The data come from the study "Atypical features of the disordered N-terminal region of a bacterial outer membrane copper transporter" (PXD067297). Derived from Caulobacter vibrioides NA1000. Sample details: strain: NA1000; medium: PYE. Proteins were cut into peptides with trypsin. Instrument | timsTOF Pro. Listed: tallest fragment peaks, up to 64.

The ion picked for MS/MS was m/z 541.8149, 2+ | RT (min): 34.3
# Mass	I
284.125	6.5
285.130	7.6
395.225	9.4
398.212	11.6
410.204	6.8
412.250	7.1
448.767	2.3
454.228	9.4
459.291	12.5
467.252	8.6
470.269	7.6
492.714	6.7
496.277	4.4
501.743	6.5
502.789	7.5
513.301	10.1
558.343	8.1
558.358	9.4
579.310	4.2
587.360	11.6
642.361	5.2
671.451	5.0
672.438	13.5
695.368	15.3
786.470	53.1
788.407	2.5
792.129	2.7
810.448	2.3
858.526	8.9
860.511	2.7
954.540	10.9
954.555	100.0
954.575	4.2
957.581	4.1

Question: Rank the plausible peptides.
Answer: GAPADLVAQLK - very strong

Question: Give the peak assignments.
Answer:
mz,ion
459.291,y4
496.277,internal PADLV
513.301,y10^2
558.358,y5
671.451,y6
695.368,b8
786.470,y7
954.555,y9

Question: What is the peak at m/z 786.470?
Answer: m/z 786.470 is labelled y7, which refers to the last 7 residues (DLVAQLK), charge 1+.